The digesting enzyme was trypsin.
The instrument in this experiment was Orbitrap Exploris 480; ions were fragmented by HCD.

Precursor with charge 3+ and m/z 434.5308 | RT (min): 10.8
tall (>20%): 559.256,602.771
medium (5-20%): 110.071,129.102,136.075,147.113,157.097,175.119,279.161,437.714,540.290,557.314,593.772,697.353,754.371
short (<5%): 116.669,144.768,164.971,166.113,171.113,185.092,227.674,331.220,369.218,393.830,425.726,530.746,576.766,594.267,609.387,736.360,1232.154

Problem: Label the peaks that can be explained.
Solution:
* 175.119 = y1 +R
* 331.220 = y2 +R
* 166.113 = y2^2
* 557.314 = y4 +PE
* 279.161 = y4^2
* 437.714 = y7^2 +GME
* 530.746 = y9^2 +GE
* 559.256 = y10^2 +G
* 602.771 = y11^2 +S
* 185.092 = b2 +PS
* 540.290 = y4-NH3
* 593.772 = y11-H2O^2
* 157.097 = a2

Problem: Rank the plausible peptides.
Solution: {"PSGGEGMEPERR": 0.90}

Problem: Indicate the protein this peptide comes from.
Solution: LIM and SH3 domain protein 1 (LASP1, Q14847), residues 133 to 144.